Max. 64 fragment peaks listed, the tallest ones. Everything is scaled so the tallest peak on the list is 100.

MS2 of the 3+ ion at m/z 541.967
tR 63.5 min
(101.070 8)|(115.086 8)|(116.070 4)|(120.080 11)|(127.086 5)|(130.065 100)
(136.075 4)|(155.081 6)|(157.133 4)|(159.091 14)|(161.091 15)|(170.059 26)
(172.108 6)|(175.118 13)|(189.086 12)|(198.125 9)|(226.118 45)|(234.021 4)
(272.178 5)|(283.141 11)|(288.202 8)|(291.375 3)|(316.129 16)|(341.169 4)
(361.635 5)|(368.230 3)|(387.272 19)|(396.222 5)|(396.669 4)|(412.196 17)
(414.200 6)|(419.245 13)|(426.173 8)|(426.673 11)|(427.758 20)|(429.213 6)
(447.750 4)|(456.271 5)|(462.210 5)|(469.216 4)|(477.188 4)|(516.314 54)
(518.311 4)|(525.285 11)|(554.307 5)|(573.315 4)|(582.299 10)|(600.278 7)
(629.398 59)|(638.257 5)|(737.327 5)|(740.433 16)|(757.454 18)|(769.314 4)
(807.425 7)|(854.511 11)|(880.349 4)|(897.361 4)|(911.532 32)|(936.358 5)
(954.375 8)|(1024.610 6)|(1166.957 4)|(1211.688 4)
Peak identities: 175.118 = y1 | 288.202 = y2 | 387.272 = y3 | 516.314 = y4 | 629.398 = y5 | 757.454 = y6 | 854.511 = y7 | 427.758 = y7^2 | 911.532 = y8 | 456.271 = y8^2 | 1024.610 = y9 | 189.086 = b2 | 414.200 = b4 | 600.278 = b5 | 740.433 = y6-NH3 | 419.245 = y7-NH3^2 | 447.750 = y8-NH3^2 | 161.091 = a2 | 127.086 = internal GP-CO | 155.081 = internal GP | 198.125 = internal PQ-CO | 226.118 = internal PQ | 283.141 = internal GPQ | 396.222 = internal LGPQ | 412.196 = internal PQW | 525.285 = internal PQWL | 101.070 = Imm-Q | 159.091 = Imm-W
Likeliest peptide: TSPQWLGPQIEVIR
P(correct): 0.99
Modifications: none
Elemental formula: C74H118N20O21
Share of listed intensity explained: 59%
Bonds covered: 11 of 13
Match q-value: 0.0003
Measured neutral mass: 1622.879 Da

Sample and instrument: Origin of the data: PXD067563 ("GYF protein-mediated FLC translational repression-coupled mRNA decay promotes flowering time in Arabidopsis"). The sample was prepared from Arabidopsis thaliana. Sample details: material: seedlings; time: 1 week old; genotype: gyf-1 complemented with pGYF1-GYF1-GFP; treatment: GFP-Trap pull-down; extract: GFP-Trap immunoprecipitate, on-bead digest. The protease here was trypsin. MS/MS on Orbitrap Eclipse, fragmentation by HCD.